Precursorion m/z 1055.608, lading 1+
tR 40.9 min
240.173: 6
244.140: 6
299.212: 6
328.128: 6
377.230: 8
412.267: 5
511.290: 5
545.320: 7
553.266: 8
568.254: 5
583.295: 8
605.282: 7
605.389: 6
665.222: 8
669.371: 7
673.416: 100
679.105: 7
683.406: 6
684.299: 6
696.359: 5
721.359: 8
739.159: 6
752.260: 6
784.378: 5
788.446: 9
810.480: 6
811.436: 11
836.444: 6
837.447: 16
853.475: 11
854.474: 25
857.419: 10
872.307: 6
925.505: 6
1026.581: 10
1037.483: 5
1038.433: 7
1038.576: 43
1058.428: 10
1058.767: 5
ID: GPLDKWRAL
Probability: 99%
Other contenders: none found
PTMs: none
Chemical formula: C49H78N14O12
Calculated mass: 1054.5924 Da
Share of listed intensity explained: 43%
Bond coverage: 4 of 8
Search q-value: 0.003
Species: Homo sapiens
Measured neutral mass: 1054.601 Da
Matched peaks:
240.173: 6 a_3+
244.140: 6 unknown
299.212: 6 unknown
328.128: 6 unknown
377.230: 8 unknown
412.267: 5 unknown
511.290: 5 b_5+
545.320: 7 y_4+
553.266: 8 unknown
568.254: 5 unknown
583.295: 8 unknown
605.282: 7 unknown
605.389: 6 unknown
665.222: 8 unknown
669.371: 7 unknown
673.416: 100 y_5+
679.105: 7 unknown
683.406: 6 unknown
684.299: 6 unknown
696.359: 5 unknown
721.359: 8 unknown
739.159: 6 unknown
752.260: 6 unknown
784.378: 5 unknown
788.446: 9 y_6+
810.480: 6 unknown
811.436: 11 unknown
836.444: 6 b_7-NH3+
837.447: 16 unknown
853.475: 11 b_7+
854.474: 25 unknown
857.419: 10 unknown
872.307: 6 unknown
925.505: 6 unknown
1026.581: 10 unknown
1037.483: 5 unknown
1038.433: 7 unknown
1038.576: 43 precursor-NH3+
1058.428: 10 unknown
1058.767: 5 unknown

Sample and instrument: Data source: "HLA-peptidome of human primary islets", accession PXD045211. The sample was sourced from Homo sapiens. Digestion protocol: none (no protease). Analysis was carried out on timsTOF SCP.